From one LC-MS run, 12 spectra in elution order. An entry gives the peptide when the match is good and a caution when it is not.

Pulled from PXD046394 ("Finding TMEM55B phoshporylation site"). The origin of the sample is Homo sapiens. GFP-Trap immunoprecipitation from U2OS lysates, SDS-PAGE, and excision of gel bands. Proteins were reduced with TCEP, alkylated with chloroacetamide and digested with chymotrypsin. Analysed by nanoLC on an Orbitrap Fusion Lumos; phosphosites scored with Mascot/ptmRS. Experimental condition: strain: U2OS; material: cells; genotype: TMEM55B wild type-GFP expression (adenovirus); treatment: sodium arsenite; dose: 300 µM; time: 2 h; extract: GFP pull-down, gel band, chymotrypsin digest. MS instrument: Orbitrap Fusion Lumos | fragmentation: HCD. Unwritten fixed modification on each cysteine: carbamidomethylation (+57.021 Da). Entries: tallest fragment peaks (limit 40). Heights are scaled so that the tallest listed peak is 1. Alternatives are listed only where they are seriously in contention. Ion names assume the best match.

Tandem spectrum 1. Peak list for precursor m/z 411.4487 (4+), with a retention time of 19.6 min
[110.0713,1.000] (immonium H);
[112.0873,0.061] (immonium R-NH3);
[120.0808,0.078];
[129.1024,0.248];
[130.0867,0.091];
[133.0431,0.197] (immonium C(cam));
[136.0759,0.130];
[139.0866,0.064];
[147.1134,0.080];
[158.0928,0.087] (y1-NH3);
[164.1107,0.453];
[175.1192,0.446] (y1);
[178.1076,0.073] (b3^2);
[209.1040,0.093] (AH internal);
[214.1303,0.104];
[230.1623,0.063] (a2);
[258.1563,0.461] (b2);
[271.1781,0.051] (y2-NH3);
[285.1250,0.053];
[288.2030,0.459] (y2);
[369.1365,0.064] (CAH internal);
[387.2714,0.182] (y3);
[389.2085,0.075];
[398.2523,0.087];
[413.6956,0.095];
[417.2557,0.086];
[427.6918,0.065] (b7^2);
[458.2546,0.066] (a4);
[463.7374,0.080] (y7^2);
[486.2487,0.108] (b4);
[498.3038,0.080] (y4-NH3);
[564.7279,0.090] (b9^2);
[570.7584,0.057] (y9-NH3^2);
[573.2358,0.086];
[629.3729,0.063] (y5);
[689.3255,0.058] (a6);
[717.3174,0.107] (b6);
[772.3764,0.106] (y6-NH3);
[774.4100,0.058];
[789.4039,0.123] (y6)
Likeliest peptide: RTPMCAHCNQVIR, 99%
Error: +0.4 ppm

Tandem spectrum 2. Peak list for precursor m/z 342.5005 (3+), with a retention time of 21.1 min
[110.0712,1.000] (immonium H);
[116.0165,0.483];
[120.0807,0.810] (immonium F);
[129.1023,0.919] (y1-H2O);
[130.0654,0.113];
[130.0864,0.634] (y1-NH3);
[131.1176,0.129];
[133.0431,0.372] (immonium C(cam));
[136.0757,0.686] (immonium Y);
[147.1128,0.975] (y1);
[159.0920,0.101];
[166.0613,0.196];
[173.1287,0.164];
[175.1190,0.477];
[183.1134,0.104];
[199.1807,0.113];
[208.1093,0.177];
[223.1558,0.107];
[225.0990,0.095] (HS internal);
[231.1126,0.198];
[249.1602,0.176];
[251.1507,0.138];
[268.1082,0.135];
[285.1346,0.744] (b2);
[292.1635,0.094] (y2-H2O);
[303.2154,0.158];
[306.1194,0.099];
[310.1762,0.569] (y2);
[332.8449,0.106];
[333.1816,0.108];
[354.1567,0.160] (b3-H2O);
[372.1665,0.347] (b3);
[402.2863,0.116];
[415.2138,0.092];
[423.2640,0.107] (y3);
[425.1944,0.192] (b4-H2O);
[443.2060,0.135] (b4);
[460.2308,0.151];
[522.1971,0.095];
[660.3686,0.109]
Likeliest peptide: FHSACLYK, 99%
Error: -0.4 ppm

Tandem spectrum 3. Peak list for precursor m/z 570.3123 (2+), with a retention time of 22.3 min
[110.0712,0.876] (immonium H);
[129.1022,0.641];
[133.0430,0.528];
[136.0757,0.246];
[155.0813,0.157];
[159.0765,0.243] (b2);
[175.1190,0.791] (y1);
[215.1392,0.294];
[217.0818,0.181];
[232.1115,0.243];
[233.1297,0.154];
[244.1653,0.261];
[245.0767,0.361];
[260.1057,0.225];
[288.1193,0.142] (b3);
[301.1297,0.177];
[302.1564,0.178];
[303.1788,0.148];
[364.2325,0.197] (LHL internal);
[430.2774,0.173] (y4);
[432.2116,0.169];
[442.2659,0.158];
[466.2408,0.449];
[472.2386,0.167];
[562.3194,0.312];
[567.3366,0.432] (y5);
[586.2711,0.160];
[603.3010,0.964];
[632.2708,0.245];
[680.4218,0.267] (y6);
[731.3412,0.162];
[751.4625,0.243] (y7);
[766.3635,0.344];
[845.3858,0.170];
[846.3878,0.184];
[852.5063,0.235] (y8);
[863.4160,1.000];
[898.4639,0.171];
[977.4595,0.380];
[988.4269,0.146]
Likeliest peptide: TGETALHLAAR, 99%
Error: +0.5 ppm
Further peaks fit a co-eluting peptide: KDEVCVNPYHYQR (3+), giving y2 303.1788, y3 466.2408, b4 472.2386, y4 603.3010, b5 632.2708, b6 731.3412, y5 766.3635, b7 845.3858, y6 863.4160, y7 977.4595

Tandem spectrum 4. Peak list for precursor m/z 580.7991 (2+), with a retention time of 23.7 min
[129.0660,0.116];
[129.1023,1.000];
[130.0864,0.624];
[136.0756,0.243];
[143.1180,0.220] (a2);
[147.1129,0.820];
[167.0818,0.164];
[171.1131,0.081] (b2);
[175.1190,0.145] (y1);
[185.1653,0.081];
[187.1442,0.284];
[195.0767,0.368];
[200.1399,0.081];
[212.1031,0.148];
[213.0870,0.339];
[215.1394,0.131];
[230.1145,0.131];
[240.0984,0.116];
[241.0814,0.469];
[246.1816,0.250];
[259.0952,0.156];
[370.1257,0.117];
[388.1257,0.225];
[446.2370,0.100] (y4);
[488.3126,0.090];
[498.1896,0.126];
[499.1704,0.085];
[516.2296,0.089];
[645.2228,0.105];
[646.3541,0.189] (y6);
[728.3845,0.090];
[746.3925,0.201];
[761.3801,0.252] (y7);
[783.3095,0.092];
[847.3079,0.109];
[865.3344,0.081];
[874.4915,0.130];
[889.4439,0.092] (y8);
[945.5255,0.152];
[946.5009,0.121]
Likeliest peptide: GITQDSIEAAR, 90%
Error: +0.3 ppm

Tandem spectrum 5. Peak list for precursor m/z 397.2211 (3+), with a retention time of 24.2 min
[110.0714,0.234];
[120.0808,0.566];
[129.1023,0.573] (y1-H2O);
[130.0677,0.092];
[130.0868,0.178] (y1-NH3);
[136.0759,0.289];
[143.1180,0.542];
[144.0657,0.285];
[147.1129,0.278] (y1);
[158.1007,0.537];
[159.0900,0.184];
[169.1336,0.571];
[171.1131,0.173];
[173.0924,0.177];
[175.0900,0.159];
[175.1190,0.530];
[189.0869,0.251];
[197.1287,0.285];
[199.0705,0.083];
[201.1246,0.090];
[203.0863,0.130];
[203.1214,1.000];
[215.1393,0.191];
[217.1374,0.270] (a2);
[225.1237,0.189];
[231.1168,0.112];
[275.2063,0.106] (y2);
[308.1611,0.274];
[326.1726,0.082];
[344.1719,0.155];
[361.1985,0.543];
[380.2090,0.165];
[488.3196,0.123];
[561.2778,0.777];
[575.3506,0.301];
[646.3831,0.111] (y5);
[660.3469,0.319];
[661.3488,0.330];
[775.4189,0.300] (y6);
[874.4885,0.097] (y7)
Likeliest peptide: LMAVEEELKK, 90%
Error: -0.8 ppm

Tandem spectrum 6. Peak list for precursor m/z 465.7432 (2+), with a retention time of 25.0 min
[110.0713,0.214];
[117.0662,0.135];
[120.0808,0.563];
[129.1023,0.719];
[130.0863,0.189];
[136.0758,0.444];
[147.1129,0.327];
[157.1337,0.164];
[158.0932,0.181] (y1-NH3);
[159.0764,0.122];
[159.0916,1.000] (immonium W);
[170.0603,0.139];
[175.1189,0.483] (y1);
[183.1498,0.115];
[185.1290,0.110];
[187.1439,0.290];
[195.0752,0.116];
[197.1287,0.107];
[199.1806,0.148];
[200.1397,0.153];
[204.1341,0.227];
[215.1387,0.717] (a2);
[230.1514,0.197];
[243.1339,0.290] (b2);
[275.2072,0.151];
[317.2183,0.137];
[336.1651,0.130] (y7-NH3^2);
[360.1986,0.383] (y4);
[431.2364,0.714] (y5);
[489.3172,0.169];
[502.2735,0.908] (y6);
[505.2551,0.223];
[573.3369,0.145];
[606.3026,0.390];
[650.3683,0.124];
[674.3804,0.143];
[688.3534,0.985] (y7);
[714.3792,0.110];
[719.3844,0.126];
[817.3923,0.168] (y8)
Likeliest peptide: LEWAAGAGR, 99%
Error: -0.1 ppm

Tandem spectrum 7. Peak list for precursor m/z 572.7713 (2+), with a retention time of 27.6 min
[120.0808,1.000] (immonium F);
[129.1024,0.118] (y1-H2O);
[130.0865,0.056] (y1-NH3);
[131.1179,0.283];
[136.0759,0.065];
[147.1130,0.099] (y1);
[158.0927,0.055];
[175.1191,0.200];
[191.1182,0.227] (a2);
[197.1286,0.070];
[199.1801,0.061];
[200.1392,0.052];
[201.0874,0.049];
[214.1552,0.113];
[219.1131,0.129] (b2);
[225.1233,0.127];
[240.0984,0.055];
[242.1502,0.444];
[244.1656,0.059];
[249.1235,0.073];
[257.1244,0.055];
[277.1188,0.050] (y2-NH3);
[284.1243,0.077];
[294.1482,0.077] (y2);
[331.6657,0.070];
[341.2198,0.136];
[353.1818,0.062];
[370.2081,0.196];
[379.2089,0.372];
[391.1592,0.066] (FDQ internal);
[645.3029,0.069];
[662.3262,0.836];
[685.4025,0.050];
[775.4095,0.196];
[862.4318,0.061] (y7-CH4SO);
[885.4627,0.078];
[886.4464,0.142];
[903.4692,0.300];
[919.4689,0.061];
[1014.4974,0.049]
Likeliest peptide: FAEFDQIM(ox)K, 90%
Error: +0.9 ppm
Further peaks fit a co-eluting peptide: LQQLPADFGR (2+), giving y1 175.1191, b2 242.1502, b3 370.2081, y3 379.2089, y6 662.3262, y7 775.4095, y8 903.4692

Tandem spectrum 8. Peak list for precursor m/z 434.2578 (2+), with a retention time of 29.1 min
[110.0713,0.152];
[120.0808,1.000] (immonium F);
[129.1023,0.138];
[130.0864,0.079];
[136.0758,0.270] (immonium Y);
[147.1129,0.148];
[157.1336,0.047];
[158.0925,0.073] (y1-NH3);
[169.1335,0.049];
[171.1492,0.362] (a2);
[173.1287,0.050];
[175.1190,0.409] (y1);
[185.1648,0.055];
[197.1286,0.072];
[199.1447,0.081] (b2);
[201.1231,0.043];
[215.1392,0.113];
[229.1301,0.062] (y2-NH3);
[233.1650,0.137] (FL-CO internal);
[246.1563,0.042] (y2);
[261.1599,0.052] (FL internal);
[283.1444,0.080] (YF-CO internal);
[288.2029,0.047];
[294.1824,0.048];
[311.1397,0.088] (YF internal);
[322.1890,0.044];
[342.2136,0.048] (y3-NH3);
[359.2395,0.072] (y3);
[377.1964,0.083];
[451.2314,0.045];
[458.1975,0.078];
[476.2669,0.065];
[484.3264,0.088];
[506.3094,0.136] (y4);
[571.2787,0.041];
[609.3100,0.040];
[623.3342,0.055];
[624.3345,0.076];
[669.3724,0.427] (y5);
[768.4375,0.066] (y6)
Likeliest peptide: VVYFLAR, 99%
Error: -0.4 ppm

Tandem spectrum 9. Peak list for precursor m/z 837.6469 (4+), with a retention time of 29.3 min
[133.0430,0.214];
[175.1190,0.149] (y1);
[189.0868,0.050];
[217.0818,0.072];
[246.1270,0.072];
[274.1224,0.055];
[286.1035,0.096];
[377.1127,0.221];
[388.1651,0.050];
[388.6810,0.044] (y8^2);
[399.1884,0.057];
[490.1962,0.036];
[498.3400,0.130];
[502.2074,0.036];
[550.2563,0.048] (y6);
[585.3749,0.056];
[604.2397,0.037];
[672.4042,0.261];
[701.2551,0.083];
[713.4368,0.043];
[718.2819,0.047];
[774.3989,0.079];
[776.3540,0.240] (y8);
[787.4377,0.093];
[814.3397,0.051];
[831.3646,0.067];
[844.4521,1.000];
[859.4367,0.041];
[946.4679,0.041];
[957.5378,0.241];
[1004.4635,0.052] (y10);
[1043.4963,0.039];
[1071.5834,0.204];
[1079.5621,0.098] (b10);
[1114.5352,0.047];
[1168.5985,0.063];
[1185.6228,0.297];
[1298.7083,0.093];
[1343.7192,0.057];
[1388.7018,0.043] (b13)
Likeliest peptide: RGDVHSLLSNPPDPDEPSESTLDIPEGGSSSR, 60%

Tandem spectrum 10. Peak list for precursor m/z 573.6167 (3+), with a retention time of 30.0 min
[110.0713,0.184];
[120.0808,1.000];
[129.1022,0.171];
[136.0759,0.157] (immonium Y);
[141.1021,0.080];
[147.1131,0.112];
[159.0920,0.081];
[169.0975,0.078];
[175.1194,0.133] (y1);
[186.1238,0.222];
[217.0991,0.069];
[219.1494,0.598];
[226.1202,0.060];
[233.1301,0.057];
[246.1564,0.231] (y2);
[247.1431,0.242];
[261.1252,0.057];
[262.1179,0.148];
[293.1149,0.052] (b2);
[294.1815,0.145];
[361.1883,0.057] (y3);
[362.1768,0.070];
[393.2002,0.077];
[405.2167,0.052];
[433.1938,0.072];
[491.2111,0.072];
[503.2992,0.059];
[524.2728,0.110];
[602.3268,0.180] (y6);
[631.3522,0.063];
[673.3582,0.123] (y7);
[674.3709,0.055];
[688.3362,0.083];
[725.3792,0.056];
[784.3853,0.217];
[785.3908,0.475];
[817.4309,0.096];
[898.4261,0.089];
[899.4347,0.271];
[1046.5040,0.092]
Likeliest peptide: YEAPQATDGLAGALDAR, 90%
Error: +0.7 ppm

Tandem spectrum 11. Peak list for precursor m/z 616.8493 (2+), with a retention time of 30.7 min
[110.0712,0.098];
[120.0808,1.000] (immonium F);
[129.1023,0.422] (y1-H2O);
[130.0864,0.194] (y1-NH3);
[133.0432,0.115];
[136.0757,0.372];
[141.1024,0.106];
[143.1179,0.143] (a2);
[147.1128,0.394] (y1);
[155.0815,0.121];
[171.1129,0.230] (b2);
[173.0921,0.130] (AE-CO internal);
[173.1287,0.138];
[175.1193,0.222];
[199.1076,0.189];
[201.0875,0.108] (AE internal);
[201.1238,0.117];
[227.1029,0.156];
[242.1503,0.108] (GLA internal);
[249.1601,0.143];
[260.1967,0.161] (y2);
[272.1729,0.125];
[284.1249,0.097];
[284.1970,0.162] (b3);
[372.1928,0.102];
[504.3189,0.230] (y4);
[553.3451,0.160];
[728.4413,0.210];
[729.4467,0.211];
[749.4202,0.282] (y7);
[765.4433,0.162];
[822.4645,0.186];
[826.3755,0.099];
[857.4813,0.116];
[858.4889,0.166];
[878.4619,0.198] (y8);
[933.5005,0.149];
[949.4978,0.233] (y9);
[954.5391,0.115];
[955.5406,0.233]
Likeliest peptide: LGLAEGTSPFIK, 99%
Error: +2.3 ppm

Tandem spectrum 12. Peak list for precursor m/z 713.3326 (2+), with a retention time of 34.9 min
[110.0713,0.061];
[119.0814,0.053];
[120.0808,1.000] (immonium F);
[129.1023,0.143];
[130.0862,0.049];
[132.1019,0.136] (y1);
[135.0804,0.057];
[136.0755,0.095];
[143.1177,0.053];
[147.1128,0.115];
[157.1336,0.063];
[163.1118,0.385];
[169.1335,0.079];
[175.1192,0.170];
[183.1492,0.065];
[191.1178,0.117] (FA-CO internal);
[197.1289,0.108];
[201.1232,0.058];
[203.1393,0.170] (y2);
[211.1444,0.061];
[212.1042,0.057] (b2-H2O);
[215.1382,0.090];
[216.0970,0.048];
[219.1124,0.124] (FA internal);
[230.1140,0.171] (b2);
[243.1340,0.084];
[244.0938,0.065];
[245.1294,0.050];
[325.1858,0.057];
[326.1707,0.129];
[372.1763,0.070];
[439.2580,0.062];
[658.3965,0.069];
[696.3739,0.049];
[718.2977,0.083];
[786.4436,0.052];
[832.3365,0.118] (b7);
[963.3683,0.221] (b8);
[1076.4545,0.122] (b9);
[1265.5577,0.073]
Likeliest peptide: TQEKDDDMLFAL, 99%
Error: +0.9 ppm